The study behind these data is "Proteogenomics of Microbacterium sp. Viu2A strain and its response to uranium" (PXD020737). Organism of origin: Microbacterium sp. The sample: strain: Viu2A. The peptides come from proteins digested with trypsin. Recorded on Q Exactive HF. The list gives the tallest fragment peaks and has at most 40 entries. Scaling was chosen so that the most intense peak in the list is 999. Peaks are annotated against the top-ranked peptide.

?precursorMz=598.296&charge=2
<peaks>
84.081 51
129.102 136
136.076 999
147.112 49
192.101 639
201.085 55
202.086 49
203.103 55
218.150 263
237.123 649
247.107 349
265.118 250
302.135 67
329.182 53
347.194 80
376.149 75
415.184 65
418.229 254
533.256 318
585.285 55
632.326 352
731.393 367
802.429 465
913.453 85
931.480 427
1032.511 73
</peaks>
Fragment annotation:
immonium K-NH3 84.08
y1-H2O 129.10
immonium Y 136.08
y1 147.11
internal EA 201.09
y2 218.15
a2 237.12
b2-H2O 247.11
b2 265.12
internal TEA 302.14
y3-H2O 329.18
y3 347.19
b3-H2O 376.15
internal VDAE 415.18
y4 418.23
y5 533.26
y6 632.33
y7 731.39
y8 802.43
y9 931.48
y10 1032.51
Top candidate: YTEAVVDAEAK
Match confidence: 99%
Modified residues: none | Intensity explained: 86% | Bonds covered: 10 of 10 | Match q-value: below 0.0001 | Order taken from the database: none